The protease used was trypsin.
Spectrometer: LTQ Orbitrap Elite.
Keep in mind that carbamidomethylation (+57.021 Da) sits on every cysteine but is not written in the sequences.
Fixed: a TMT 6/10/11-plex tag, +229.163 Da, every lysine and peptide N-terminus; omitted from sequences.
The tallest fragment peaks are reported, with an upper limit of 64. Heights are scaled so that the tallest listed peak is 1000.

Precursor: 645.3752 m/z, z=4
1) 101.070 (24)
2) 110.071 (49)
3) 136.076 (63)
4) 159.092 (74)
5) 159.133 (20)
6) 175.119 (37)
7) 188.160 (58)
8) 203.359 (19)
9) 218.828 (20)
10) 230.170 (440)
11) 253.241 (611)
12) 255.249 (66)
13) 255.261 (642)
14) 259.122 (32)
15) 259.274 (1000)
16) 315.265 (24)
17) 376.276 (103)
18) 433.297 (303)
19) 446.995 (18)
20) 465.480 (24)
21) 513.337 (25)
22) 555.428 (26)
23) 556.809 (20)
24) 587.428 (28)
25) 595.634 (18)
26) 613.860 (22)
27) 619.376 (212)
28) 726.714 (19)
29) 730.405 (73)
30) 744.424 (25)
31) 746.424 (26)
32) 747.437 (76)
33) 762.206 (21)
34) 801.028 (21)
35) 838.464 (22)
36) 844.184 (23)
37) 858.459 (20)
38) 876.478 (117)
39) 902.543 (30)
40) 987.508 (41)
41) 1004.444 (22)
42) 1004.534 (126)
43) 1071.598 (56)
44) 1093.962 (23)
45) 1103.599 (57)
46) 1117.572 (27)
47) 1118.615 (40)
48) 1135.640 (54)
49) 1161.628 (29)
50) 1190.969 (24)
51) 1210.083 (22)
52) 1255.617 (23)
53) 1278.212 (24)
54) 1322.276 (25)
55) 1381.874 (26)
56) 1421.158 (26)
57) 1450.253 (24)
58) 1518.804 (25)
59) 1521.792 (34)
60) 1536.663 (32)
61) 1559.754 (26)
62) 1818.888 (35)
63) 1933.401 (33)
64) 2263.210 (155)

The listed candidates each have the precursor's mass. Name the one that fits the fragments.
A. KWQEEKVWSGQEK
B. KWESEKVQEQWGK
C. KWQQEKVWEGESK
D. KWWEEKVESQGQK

Answer: B
The number of matched b and y ions is 2 for A, 10 for B, 2 for C and 2 for D.

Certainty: 99%
Labelled peaks: imm(Q) (101.070), imm(W) (159.092), cleaved tag (230.170), y1 (376.276), y2 (433.297), b1 (587.428), y3 (619.376), y4-NH3 (730.405), y4 (747.437), y5-H2O (858.459), y5 (876.478), b3 (902.543), y6-NH3 (987.508), y6 (1004.534), y7 (1103.599), b5 (1118.615)